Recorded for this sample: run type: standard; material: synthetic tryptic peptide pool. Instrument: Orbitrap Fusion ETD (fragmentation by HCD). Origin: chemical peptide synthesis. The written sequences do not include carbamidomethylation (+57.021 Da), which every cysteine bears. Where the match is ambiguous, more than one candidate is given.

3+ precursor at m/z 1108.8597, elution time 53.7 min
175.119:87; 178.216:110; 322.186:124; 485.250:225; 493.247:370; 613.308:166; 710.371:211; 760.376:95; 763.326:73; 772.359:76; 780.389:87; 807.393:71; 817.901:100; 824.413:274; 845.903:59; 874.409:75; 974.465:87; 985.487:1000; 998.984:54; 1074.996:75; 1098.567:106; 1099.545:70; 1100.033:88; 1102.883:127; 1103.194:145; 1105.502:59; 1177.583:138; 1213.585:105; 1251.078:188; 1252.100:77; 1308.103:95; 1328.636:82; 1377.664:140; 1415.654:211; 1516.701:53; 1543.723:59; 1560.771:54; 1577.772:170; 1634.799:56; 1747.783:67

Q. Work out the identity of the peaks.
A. 175.12 -> y1, 322.19 -> y2, 485.25 -> y3, 613.31 -> y4, 760.38 -> y5, 985.49 -> y7, 493.25 -> y7 2+, 1098.57 -> y8, 1213.59 -> y9, 1328.64 -> y10, 1415.65 -> y11, 1543.72 -> y12, 772.36 -> y12 2+, 845.90 -> y13 2+, 1747.78 -> y14, 874.41 -> y14 2+, 974.47 -> y16 2+, 1251.08 -> y21 2+, 1308.10 -> y22 2+, 710.37 -> b7, 824.41 -> b8, 1177.58 -> b11, 1377.66 -> b13, 1577.77 -> b15, 1634.80 -> b16, 807.39 -> b8-NH3, 1560.77 -> b15-NH3, 1103.19 -> precursor-NH3 3+

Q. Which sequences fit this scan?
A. VGLPDEVNPQQAESLGFQSDDLPQFQYFR (confidence 90%)

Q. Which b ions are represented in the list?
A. b7, b8, b11, b13, b15 and b16.

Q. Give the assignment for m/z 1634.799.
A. The ion b16 accounts for m/z 1634.799: the first 16 residues (VGLPDEVNPQQAESLG), charge 1+.

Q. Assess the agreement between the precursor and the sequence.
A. The error is -4.9 ppm relative to the theoretical m/z of 1108.8651.

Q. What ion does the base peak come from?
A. At m/z 985.487 the ion is y7, which denotes the last 7 residues (PQFQYFR), charge 1+.